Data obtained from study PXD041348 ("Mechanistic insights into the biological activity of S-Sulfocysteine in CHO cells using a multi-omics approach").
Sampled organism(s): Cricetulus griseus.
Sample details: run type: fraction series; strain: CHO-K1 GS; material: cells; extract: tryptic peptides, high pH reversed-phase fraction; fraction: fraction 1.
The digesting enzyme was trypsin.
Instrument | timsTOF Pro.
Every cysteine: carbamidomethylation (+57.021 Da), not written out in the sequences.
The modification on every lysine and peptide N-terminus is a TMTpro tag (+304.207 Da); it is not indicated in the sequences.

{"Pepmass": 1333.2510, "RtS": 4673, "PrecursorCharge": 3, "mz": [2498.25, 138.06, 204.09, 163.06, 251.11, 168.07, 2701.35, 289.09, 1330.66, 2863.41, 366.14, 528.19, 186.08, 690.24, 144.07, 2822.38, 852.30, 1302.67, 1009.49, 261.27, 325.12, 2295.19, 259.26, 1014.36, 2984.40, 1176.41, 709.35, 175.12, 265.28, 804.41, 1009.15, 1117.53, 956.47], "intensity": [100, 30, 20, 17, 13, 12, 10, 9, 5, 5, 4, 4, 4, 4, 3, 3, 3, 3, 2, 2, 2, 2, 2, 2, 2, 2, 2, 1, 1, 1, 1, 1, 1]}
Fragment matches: oxonium HexNAc fragment = 138.06, oxonium HexNAc fragment = 144.07, oxonium HexNAc-2H2O = 168.07, y1 = 175.12, oxonium HexNAc-H2O = 186.08, oxonium HexNAc = 204.09, oxonium HexHexNAc = 366.14, oxonium Hex2HexNAc = 528.19, y13++ = 709.35, y7 = 804.41, Y4+++ = 1009.15, Y4+++ iso1 = 1009.49, y12 = 1302.67, Y0 = 2295.19, Y1 = 2498.25, Y2 = 2701.35, Y3 = 2863.41
Matches:
* VNASTTDPNSTVEQSALTR and an N-glycan of composition HexNAc2Hex8 (+1702.581 Da), position not fixed by the fragments | 90%
Measured neutral mass: 3996.731 Da